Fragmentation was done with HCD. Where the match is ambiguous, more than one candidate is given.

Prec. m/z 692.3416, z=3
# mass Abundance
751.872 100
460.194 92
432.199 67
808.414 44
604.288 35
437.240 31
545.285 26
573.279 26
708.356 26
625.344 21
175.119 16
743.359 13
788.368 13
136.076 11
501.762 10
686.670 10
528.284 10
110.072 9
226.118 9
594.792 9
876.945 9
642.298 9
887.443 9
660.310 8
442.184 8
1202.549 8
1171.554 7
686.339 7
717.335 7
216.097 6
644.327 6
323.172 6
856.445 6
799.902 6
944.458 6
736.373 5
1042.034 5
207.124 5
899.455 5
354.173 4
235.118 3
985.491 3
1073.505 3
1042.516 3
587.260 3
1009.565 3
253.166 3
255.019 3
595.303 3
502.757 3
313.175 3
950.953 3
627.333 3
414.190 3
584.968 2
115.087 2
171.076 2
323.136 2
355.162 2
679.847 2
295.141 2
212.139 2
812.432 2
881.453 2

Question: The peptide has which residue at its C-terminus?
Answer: Arginine [R].

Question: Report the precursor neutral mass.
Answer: 2074.003 Da = 3 × (m/z − 1.00728).

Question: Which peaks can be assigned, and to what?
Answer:
mz,ion
751.872,y14++
460.194,b5
432.199,a5
808.414,y15++
604.288,y5
437.240,y7++
545.285,a6
573.279,b6
708.356,y13++
175.119,y1
743.359,y6-NH3
788.368,b9
501.762,y8++
686.670,precursor-NH3+++
110.072,H immonium
594.792,y10++
876.945,y16++
642.298,b7-H2O
887.443,b10
660.310,b7
442.184,b5-H2O
1202.549,b13
1171.554,y10-NH3
686.339,precursor-H2O+++
717.335,b8
216.097,int. SGA
644.327,y11++
856.445,y7-NH3
799.902,y15-NH3++
944.458,b11
736.373,b15++
207.124,int. PH-CO
235.118,int. PH
985.491,y8-NH3
1073.505,b12
587.260,y5-NH3
950.953,b19++
323.136,b4
679.847,y12++
295.141,a4

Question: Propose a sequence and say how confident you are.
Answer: [-17.0265]-QGGPHLSGAVGEEIRPSMNR
Probability correct: 0.99

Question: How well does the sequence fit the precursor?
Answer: Calc. m/z 692.3411, error +0.7 ppm.

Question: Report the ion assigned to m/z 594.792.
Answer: It is y10++ at m/z 594.792: the last 10 residues (GEEIRPSMNR), charge 2+.

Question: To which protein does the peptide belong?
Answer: GRB2-related adapter protein 2 (GRAP2, O75791), residues 165 to 184.